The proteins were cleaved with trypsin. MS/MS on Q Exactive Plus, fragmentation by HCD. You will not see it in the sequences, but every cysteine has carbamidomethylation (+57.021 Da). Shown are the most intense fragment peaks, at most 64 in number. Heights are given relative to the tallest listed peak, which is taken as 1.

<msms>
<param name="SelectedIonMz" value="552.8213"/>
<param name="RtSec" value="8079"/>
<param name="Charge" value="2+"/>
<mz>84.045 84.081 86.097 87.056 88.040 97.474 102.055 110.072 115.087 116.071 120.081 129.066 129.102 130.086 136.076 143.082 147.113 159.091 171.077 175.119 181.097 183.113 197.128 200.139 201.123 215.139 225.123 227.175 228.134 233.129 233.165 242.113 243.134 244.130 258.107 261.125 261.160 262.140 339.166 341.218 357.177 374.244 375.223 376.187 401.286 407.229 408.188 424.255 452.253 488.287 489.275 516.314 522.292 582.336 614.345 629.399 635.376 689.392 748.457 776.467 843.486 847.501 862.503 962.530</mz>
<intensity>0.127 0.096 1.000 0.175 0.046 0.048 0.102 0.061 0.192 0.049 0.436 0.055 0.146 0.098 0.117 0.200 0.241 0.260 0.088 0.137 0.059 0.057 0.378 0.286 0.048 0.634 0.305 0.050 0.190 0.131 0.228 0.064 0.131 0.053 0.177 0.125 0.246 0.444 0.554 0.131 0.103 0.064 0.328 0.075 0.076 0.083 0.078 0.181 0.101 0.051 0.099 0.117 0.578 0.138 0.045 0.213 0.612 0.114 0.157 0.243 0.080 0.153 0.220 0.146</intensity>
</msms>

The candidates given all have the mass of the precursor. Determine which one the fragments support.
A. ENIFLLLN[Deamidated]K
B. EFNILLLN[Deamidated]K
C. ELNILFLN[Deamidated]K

C - ELNILFLN[Deamidated]K.

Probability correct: 0.99
Fragment annotation: 147.113 y(1); 262.140 y(2); 375.223 y(3); 522.292 y(4); 635.376 y(5); 748.457 y(6); 862.503 y(7); 243.134 b(2); 357.177 b(3); 129.102 y(1)-H2O; 130.086 y(1)-NH3; 244.130 y(2)-H2O; 225.123 b(2)-H2O; 339.166 b(3)-H2O; 452.253 b(4)-H2O; 102.055 a(1); 215.139 a(2); 200.139 LN-CO internal; 227.175 IL internal; 228.134 LN internal; 233.165 LF-CO internal; 261.160 LF internal; 341.218 LNI internal; 374.244 ILF internal; 376.187 FLN[Deamidated] internal; 488.287 NILF internal; 84.045 immonium E-H2O; 84.081 immonium K-NH3; 86.097 immonium L/I; 87.056 immonium N; 120.081 immonium F